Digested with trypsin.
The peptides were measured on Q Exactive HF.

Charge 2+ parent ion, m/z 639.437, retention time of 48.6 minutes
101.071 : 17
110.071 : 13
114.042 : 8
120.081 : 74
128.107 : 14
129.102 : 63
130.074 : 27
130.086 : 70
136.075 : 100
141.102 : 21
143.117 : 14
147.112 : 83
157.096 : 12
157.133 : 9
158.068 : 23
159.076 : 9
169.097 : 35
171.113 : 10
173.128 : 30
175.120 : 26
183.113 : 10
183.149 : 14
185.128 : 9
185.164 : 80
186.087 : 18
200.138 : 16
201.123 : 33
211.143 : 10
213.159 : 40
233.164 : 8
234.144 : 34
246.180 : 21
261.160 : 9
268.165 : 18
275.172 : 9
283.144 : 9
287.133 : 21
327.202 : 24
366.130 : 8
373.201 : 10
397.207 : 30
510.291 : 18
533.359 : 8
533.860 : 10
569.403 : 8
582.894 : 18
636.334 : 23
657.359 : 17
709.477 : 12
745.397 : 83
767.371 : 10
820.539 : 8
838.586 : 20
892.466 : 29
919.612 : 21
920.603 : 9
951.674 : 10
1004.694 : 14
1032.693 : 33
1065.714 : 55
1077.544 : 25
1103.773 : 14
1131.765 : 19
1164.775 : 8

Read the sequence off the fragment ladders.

A precursor at m/z 639.437 with charge 2+ means a neutral mass of 1276.859 Da.

y series, read from the C-terminus, starting from water plus a proton (19.018):
y1 147.112: +128.094 = K
y2 246.180: +99.068 = V
y(n) 569.403: +323.223 = a stretch that the mass alone does not identify
y(n) 838.586: +269.183 = a mass that would fit L/I + R
y(n) 951.674: +113.088 = L/I
y(n) 1065.714: +114.040 = N
y(n) 1164.775: +99.061 = V
MH+ - last y ion: 113.09 = L/I

b series | from N-terminus | start H+ (1.007):
b2 213.159: +212.152 = a mass that would fit L/I + V
b3 327.202: +114.043 = N
b(n) 709.477: +382.275 = a stretch that the mass alone does not identify
b(n) 919.612: +210.135 = a mass that would fit L/I + P
b(n) 1032.693: +113.081 = L/I
b(n) 1131.765: +99.072 = V
Spacing between the final b ion and MH+ minus water: 128.09 = K

Partial sequence: LVNL{269.183}{210.135}LVK. Read L as L or I.

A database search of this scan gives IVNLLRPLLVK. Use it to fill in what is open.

269.183 = LR (calculated 269.185)
210.135 = PL (calculated 210.137)
Peptide mass: 1276.859 Da (calculated).

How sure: 99%
Matched peaks:
147.112 → y1
185.164 → a2
130.086 → y1-NH3
129.102 → y1-H2O
1065.714 → y9
213.159 → b2
1032.693 → b9
327.202 → b3
246.180 → y2
919.612 → b8
838.586 → y7
1131.765 → b10
582.894 → y10(2+)
1103.773 → a10
1004.694 → a9
709.477 → b6
951.674 → y8
533.860 → y9(2+) iso1
533.359 → y9(2+)
1164.775 → y10
569.403 → y5